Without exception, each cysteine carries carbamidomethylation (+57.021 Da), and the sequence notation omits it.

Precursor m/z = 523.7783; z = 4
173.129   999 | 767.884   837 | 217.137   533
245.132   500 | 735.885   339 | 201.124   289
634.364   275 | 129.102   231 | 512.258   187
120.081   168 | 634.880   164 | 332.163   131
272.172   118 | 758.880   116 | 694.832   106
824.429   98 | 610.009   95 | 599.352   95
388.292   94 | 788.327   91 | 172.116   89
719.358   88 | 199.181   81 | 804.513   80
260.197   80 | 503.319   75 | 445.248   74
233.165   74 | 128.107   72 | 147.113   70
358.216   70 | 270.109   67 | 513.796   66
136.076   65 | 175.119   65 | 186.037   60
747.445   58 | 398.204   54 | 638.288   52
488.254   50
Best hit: TVMLIPGDKM[+15.9949]NEIMDKLK
Certainty: 0.99
Protein's organism: Homo sapiens
Observed mass: 2091.084 Da
Fragment matches: {"y1-H2O": 129.10, "y1": 147.11, "a2": 173.13, "b2": 201.12, "ML-CO internal": 217.14, "ML internal": 245.13, "y2": 260.20, "PGD internal": 270.11, "b3": 332.16, "MLI internal": 358.22, "y3": 388.29, "PGDK internal": 398.20, "b4": 445.25, "IMDK internal": 488.25, "y4": 503.32, "y13+++": 512.26, "y5": 634.36, "y12++": 719.36, "y13-CH4SO++": 735.89, "y6": 747.45, "y13-H2O++": 758.88, "y13++": 767.88, "y14++": 824.43}

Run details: Derived from Homo sapiens. Protein cleavage by trypsin. Dissociation method: HCD.